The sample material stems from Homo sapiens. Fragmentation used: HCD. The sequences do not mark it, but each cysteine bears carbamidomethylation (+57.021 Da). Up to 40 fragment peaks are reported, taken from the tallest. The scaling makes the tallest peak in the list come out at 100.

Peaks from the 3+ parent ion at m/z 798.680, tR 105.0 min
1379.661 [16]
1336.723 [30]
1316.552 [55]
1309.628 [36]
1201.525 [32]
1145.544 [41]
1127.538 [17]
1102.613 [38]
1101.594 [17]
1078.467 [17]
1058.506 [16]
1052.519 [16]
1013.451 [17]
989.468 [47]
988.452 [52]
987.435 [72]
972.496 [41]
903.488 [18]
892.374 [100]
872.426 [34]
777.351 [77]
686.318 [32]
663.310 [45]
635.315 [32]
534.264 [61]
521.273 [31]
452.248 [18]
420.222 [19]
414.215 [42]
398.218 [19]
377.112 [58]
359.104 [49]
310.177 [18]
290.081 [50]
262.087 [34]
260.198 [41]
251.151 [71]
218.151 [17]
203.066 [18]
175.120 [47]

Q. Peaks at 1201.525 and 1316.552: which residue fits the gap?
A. It works out to 115.027, which fits aspartate (D) (residue mass 115.027).

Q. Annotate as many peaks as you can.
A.
  892.37 y8
  777.35 y7
  987.44 b8
  534.26 y5
  1316.55 b11
  175.12 y1
  663.31 y6
  686.32 b6
  1201.53 b10
  420.22 y4
  203.07 b2
  1078.47 y9

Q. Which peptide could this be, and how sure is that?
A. SDVNNRWDVDDWDNENSSAR, very likely